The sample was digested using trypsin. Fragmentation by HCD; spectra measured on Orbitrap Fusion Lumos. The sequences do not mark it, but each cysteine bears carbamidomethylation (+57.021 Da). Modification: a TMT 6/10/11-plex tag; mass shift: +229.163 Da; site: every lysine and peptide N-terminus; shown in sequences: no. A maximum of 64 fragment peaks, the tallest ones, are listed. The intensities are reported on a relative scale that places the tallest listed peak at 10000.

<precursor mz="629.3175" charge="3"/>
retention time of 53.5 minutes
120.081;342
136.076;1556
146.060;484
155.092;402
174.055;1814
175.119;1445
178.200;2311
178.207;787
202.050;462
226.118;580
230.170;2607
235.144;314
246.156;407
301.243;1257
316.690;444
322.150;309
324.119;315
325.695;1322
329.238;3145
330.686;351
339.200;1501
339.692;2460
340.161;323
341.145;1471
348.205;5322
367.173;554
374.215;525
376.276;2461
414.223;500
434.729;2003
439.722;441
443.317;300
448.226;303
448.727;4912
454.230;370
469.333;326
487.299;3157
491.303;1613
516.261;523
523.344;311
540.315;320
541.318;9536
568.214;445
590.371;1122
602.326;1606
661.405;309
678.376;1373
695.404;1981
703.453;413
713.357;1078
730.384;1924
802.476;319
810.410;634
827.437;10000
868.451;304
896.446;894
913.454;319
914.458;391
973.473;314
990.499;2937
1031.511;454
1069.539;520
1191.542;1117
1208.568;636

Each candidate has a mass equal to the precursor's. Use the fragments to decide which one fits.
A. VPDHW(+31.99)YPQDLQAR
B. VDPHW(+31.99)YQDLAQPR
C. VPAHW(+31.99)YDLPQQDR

The answer is A, VPDHW(+31.99)YPQDLQAR. b and y ions matched in the spectrum: 16 for A, 11 for B and 2 for C.

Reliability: 0.90
Matched peaks: y1 +R at 175.119 | y2 +A at 246.156 | y3 +Q at 374.215 | y4 +L at 487.299 | y5 +D at 602.326 | y6 +Q at 730.384 | y7 +P at 827.437 | y7^2 at 414.223 | y8 +Y at 990.499 | y9 +W(+31.99) at 1208.568 | b1 +V at 329.238 | b3 +PD at 541.318 | b4 +H at 678.376 | b4^2 at 339.692 | b5 +W(+31.99) at 896.446 | b5^2 at 448.727 | y6-NH3 at 713.357 | y7-NH3 at 810.410 | y8-NH3 at 973.473 | y9-NH3 at 1191.542 | b4-H2O^2 at 330.686 | b5-H2O^2 at 439.722 | a1 at 301.243 | a5 at 868.451 | internal-PQ at 226.118 | internal-PQD at 341.145 | internal-PQDL at 454.230 | internal-PDHW(+31.99) at 568.214 | Imm-Y at 136.076 | intact tag at 230.170